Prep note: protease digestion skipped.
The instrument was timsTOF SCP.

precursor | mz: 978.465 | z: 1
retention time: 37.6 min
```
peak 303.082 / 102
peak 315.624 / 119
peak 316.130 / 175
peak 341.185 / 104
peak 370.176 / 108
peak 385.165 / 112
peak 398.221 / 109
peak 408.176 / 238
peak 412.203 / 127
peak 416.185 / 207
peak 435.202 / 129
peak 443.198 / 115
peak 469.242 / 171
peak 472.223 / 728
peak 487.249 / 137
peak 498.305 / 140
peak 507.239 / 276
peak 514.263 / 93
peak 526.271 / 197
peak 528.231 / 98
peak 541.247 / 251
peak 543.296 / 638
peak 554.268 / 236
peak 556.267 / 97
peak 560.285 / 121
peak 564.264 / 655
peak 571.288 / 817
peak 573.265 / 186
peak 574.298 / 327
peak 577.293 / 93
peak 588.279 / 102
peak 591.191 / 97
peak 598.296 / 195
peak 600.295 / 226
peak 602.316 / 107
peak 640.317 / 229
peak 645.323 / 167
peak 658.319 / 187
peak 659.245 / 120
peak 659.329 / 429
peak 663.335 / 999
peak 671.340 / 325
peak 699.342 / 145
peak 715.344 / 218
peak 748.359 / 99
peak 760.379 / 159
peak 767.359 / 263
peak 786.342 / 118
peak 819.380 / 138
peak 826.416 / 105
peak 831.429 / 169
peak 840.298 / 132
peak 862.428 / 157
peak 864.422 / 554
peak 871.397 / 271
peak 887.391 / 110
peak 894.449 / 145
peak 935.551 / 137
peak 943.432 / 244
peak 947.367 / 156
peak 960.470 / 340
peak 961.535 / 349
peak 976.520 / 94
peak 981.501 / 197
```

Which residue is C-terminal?
A, that is, alanine.

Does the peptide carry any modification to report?
Modifications to report: none.

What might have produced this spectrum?
WEVGVSGSSA (confident, 99%)

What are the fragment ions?
408.176: y5 | 507.239: y6 | 564.264: y7 | 663.335: y8 | 316.130: b2 | 472.223: b4 | 571.288: b5 | 658.319: b6 | 715.344: b7 | 645.323: y8-H2O | 640.317: b6-H2O | 871.397: b9-H2O | 543.296: a5